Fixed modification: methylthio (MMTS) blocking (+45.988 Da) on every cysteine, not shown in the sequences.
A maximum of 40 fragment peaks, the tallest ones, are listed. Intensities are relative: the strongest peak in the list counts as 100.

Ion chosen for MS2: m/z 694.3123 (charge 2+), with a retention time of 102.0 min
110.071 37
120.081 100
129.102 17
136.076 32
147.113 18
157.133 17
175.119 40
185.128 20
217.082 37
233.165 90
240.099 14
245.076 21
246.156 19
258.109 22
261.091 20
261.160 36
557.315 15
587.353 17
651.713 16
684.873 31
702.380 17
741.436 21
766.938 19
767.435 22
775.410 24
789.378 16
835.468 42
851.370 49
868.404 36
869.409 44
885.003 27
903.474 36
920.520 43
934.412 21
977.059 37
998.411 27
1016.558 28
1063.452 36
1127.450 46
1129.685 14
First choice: FLEM(+15.99)CDDLLAR [almost certain]
Mods: oxidation on M4
Chemical formula: C58H94N14O19S3
Theoretical neutral mass: 1386.5982 Da
Mass error: +8.5 ppm
Share of listed intensity explained: 41%
Backbone bonds with an ion: 7 of 10
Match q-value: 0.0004
Protein match: Heat shock 70 kDa protein 4 (Hspa4, O88600)
Protein positions: 306-316
Protein's organism: Rattus norvegicus
Peak annotations:
immonium F	120.081
a2	233.165
y7	851.370
y9	1127.450
y1	175.119
y9-CH4SO	1063.452
b2	261.160
y8	998.411
y8-CH4SO	934.412
y2	246.156
y5	587.353
y6	702.380

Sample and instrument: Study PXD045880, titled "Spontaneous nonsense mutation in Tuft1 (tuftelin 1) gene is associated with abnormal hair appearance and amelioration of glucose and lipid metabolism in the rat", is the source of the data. The sample was taken from Rattus norvegicus. The protease here was trypsin. How were the spectra acquired? On Orbitrap Exploris 480, using HCD.